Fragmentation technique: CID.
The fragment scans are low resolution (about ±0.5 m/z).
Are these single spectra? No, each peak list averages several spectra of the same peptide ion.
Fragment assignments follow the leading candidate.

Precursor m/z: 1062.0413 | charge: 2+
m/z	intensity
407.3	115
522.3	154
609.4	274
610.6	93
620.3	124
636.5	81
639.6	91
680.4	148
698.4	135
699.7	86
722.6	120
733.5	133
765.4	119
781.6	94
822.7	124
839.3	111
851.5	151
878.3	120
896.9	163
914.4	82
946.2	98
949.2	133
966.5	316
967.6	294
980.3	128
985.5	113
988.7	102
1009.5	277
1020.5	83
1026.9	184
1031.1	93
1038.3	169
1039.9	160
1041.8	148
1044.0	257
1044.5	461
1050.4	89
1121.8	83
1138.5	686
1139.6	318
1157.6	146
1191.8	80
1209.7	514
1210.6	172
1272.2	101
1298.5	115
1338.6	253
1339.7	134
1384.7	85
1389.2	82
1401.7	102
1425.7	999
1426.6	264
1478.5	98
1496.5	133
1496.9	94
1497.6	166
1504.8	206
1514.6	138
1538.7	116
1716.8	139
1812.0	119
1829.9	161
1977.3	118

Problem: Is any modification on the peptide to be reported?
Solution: No modification to report.

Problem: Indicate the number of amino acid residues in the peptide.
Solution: 19 residues long.

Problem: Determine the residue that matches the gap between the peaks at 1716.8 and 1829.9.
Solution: The gap amounts to 113.1; the matching residue is leucine or isoleucine (L/I) at residue mass 113.1.

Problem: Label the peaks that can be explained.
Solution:
y3: 407.3
y4: 522.3
y5: 609.4
y5 M+1: 610.6
b6-H2O: 680.4
b6: 698.4
y7: 851.5
b8: 914.4
y17(2+): 949.2
y8: 966.5
b9: 985.5
y10: 1138.5
y10 M+1: 1139.6
b11: 1157.6
y11-H2O: 1191.8
y11: 1209.7
y11 M+1: 1210.6
y12: 1338.6
y12 M+1: 1339.7
b13-NH3: 1384.7
b13: 1401.7
y13: 1425.7
y13 M+1: 1426.6
y14: 1538.7
b16: 1716.8
b17-H2O: 1812.0
b17: 1829.9

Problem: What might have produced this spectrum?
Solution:
- LLEQTISEAATDEISDLFK (99%)

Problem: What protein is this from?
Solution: Uncharacterized protein C12G12.09 (SPAC12G12.09, Q09872), residues 732 to 750.

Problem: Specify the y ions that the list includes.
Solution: y3, y4, y5, y7, y8, y10, y11, y12, y13, y14 and y17.

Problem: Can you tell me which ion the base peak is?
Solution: That peak, m/z 1425.7, is y13: the last 13 residues (SEAATDEISDLFK), charge 1+.

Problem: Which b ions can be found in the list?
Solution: b6, b8, b9, b11, b13, b16 and b17.